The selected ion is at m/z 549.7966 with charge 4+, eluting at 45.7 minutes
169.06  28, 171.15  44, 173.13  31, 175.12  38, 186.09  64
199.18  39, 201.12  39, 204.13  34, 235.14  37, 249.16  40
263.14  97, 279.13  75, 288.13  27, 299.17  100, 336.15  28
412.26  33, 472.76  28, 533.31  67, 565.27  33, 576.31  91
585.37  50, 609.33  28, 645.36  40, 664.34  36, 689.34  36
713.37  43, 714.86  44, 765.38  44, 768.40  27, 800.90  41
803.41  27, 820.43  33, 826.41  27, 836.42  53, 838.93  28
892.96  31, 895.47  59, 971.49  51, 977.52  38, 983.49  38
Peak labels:
204.13 y2 +GK
576.31 y5 +PFQ
713.37 y6 +H
714.86 y12++
765.38 y13++ +T
800.90 y14++ +A
836.42 y15++ +A
892.96 y16++ +L
299.17 b3 +IGQ
412.26 b4 +I
Top hit: IGQILAATSEEELKHPFQGK [highly likely, 90%]
Monoisotopic mass: 2195.1586 Da
Intensity explained: 29%
Bond coverage: 9 of 19
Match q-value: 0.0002
Neutral mass: 2195.157 Da
Residues whose order the peaks leave open: I1-Q3, S9-K14, P16-Q18, G19-K20

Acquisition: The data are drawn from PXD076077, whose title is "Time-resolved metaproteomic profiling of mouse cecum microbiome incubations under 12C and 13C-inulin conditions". Cleavage enzyme: trypsin. Fragment spectra were generated by HCD and measured on Orbitrap Fusion.